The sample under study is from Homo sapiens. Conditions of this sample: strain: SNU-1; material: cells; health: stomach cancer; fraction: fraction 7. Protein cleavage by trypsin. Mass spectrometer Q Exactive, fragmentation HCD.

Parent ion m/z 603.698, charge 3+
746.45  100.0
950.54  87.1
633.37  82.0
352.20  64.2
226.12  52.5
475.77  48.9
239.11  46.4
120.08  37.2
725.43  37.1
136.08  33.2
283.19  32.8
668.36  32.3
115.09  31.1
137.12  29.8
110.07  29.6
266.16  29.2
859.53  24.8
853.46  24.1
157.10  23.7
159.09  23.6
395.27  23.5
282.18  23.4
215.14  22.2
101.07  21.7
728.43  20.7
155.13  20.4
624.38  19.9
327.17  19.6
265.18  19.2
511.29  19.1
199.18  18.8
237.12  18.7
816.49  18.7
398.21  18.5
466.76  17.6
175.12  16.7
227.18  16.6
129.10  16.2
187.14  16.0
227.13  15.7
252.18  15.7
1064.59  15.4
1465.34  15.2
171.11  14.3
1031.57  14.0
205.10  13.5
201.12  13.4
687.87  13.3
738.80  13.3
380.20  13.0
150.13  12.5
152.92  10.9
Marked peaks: 155.13 is y1, 283.19 is y2, 398.21 is y3, 511.29 is y4, 624.38 is y5, 725.43 is y6, 950.54 is y8, 475.77 is y8++, 239.11 is b2, 352.20 is b3, 633.37 is b6, 746.45 is b7, 137.12 is y1-H2O, 265.18 is y2-H2O, 266.16 is y2-NH3, 380.20 is y3-H2O, 466.76 is y8-H2O++, 728.43 is b7-H2O, 187.14 is int. TL-CO, 199.18 is int. LL-CO, 215.14 is int. TL, 226.12 is int. PQ, 227.18 is int. LL, 282.18 is int. PLA, 327.17 is int. PQT, 395.27 is int. LPLA, 668.36 is int. PQTLLD, 101.07 is Imm-Q, 110.07 is Imm-H
Best candidate: THLPLALLPQTLLDQK[Label:13C(6)15N(2)]
How sure: very high
Other contenders: none in contention
Mods: a heavy SILAC label on K16 | Calculated monoisotopic mass: 1808.0651 Da | Backbone bonds with an ion: 11 of 15 | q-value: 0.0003 | Precursor neutral mass: 1808.072 Da | Order not fixed by the main ion series: T1-H2, P4-A6, P9-Q10